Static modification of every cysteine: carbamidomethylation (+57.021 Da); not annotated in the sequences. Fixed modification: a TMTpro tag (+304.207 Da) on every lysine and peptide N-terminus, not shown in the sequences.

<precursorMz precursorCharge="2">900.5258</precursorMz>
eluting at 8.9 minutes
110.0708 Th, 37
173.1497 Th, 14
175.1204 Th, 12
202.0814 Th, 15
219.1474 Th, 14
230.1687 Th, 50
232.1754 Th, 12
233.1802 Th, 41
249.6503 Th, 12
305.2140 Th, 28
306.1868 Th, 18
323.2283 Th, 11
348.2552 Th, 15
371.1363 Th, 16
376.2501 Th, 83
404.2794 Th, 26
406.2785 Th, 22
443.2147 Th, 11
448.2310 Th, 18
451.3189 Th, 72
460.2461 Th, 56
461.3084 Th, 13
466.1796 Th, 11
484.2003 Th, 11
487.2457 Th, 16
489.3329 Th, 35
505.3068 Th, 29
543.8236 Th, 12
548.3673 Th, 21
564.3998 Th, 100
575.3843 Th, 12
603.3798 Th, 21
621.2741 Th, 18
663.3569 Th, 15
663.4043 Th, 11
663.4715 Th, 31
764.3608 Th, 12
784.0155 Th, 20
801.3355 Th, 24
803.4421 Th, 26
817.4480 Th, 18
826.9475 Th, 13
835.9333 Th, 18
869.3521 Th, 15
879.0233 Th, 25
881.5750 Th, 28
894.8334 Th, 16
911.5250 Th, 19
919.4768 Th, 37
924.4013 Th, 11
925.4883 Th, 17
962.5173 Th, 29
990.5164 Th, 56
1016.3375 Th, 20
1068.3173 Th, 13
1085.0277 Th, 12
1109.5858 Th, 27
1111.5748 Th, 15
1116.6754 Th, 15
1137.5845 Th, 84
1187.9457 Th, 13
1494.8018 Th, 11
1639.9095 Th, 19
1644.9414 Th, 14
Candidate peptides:
1. ALNSNDAFVLK (prob. 99%)
Calculated mass: 1799.0438 Da
Error: -3.8 ppm
Intensity explained: 42%
Assigned peaks: 451.32 (y1); 564.40 (y2); 663.47 (y3); 881.58 (y5); 376.25 (b1); 489.33 (b2); 603.38 (b3); 919.48 (b6); 990.52 (b7); 1137.58 (b8); 348.26 (a1); 575.38 (a3); 962.52 (a7); 1109.59 (a8); 305.21 (intact tag)

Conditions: Sampled organism(s): Homo sapiens. Sample details: run type: fraction series; material: spinal cord tissue; extract: high-pH reversed-phase peptide fraction; fraction: 05. Digestion enzyme: trypsin. Acquired on Orbitrap Astral with HCD.